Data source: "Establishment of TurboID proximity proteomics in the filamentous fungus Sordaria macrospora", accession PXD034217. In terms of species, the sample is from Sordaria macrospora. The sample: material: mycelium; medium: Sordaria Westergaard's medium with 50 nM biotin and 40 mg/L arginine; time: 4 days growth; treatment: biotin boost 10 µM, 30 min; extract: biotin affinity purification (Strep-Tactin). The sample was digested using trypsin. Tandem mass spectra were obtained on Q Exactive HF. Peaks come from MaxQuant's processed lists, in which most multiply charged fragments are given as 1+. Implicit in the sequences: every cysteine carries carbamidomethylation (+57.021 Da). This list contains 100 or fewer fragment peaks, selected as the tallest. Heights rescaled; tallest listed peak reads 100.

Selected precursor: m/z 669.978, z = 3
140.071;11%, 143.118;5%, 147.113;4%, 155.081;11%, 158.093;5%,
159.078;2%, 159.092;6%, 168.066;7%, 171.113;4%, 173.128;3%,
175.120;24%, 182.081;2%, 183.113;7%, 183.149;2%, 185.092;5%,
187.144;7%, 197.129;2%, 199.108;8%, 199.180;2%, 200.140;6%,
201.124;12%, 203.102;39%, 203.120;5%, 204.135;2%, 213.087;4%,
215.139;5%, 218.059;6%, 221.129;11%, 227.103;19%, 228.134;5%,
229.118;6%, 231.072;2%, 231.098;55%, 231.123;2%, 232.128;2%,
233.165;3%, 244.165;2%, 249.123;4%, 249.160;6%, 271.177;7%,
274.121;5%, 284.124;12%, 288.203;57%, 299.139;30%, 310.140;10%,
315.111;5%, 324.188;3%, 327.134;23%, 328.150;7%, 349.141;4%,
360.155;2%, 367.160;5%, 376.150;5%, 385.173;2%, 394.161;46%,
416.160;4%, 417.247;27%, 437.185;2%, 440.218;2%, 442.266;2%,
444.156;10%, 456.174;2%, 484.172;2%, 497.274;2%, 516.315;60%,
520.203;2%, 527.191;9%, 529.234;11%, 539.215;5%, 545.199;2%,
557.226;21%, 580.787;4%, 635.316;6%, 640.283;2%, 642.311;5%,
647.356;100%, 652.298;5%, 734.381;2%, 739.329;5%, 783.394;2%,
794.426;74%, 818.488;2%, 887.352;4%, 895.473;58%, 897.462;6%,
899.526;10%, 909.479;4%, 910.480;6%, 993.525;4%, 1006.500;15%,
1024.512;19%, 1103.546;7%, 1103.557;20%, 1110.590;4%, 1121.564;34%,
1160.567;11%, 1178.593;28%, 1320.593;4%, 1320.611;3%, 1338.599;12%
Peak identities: 175.120 = y(1), 288.203 = y(2), 417.247 = y(3), 516.315 = y(4), 647.356 = y(5), 794.426 = y(6), 895.473 = y(7), 1024.512 = y(8), 1121.564 = y(9), 1178.593 = y(10), 231.098 = b(2), 394.161 = b(3), 557.226 = b(4), 887.352 = b(7), 158.093 = y(1)-NH3, 271.177 = y(2)-NH3, 1006.500 = y(8)-H2O, 1103.557 = y(9)-H2O, 1160.567 = y(10)-H2O, 580.787 = y(10)-H2O++, 1320.611 = y(11)-H2O, 213.087 = b(2)-H2O, 376.150 = b(3)-H2O, 539.215 = b(4)-H2O, 652.298 = b(5)-H2O, 203.102 = a(2), 529.234 = a(4), 155.081 = int(GP), 199.108 = int(PE-CO), 201.124 = int(VE-CO), 218.059 = int(CG), 221.129 = int(TF-CO), 227.103 = int(PE), 229.118 = int(VE), 249.123 = int(TF), 274.121 = int(IC), 284.124 = int(GPE), 299.139 = int(YY-CO), 310.140 = int(PET-H2O), 315.111 = int(CGP), 327.134 = int(YY), 328.150 = int(PET), 385.173 = int(GPET), 437.185 = int(YIC), 440.218 = int(YYI), 444.156 = int(CGPE), 456.174 = int(EYY)
Candidate: TEYYICGPETFMVEIR (prob. 99%)
Elemental formula: C90H134N20O28S2
Share of listed intensity explained: 81%
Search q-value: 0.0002
Residues whose order the peaks leave open: T1-E2, I5-C6